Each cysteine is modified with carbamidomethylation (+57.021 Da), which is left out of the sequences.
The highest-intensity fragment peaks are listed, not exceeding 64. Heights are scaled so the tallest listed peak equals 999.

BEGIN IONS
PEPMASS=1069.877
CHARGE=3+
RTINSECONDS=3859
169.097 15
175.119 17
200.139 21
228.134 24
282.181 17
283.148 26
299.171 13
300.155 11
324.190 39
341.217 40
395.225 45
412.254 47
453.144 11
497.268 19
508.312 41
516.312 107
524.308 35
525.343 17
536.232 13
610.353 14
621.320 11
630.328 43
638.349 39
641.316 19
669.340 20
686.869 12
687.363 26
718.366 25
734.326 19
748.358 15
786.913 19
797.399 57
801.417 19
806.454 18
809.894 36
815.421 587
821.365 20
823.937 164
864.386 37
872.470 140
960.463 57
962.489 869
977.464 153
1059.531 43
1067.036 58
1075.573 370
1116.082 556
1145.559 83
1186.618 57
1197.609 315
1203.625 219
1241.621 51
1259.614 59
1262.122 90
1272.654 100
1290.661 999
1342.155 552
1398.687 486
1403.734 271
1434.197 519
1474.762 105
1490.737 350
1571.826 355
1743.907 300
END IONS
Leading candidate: QVLALCEYPALLENPAISQIFPSDVIER with a sodium ion in place of a proton (+21.982 Da) (unlocalised)
Confidence in the match: 0.90
Peaks accounted for: [(169.097, "int. PA"), (175.119, "y1"), (200.139, "a2"), (228.134, "b2"), (282.181, "int. PAL"), (324.190, "b3-NH3"), (341.217, "b3"), (395.225, "b4-NH3"), (412.254, "b4"), (453.144, "int. CEY"), (497.268, "int. PAISQ"), (508.312, "b5-NH3"), (516.312, "y4"), (525.343, "b5"), (610.353, "int. PAISQI"), (718.366, "y6"), (797.399, "b7-NH3"), (815.421, "y7"), (960.463, "b8-NH3"), (962.489, "y8"), (977.464, "b8"), (1075.573, "y9"), (1116.082, "y20^2"), (1145.559, "b10"), (1186.618, "y10-NH3"), (1197.609, "y21^2"), (1203.625, "y10"), (1241.621, "b11-NH3"), (1262.122, "y22^2"), (1272.654, "y11-H2O"), (1290.661, "y11"), (1342.155, "y23^2"), (1398.687, "y24^2"), (1403.734, "y12"), (1434.197, "y25^2"), (1474.762, "y13"), (1490.737, "y26^2"), (1571.826, "y14")]

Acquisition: Source organism: Polytomella sp. SAG 198.80. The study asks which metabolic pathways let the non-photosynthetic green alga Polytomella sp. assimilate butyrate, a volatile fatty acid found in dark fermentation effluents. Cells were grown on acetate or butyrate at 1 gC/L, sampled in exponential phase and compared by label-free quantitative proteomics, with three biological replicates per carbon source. Sample conditions: strain: SAG 198.80; material: cells; medium: HBP medium with butyrate (1 gC/L); time: exponential growth phase. Cleaved with trypsin. The measurements were made on Q Exactive HF.